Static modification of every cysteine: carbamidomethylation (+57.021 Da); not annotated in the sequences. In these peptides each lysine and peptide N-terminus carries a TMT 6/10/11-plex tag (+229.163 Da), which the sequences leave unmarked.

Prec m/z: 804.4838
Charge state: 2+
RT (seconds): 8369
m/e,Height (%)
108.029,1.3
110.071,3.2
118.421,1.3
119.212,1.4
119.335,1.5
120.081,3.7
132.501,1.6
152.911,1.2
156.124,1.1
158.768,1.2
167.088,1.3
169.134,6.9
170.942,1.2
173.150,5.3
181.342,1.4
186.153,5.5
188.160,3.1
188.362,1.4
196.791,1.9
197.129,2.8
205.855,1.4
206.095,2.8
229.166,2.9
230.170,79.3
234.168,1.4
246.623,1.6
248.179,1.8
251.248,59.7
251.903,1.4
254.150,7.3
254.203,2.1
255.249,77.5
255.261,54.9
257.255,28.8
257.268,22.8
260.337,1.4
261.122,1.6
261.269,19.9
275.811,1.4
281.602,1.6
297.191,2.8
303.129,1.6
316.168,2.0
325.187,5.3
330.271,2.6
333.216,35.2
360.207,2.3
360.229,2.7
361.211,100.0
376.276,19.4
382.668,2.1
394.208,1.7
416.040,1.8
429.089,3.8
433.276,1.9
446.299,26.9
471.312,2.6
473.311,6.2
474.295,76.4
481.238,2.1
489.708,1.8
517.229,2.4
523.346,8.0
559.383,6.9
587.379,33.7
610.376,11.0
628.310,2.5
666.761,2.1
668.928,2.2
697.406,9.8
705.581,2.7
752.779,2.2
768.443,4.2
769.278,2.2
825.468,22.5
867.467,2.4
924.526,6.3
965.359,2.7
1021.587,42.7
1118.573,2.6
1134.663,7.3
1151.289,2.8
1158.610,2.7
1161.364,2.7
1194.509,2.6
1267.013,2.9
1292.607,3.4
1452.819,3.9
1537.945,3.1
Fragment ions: 120.081 [Imm-F]; 169.134 [internal PV-CO]; 197.129 [internal PV]; 230.170 [whole tag]; 254.150 [internal PVG]; 303.129 [internal GASS]; 325.187 [internal PVGA]; 333.216 [a1]; 361.211 [b1]; 376.276 [y1]; 446.299 [a2]; 474.295 [b2]; 523.346 [y2]; 559.383 [a3]; 587.379 [b3]; 610.376 [y3]; 697.406 [y4]; 768.443 [y5]; 825.468 [y6]; 924.526 [y7]; 1021.587 [y8]; 1134.663 [y9]
Interpretation: MILPVGASSFK, probability 99%
PTMs: only the fixed ones
Elemental formula: C69[13C]8H128N14[15N]2O18S
Calculated mass: 1606.9522 Da
Intensity explained: 56%
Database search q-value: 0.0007

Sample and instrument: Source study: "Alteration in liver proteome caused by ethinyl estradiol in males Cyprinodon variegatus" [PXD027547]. Taxonomy: Cyprinodon variegatus. Digest: trypsin. Spectra were acquired on LTQ Orbitrap Elite.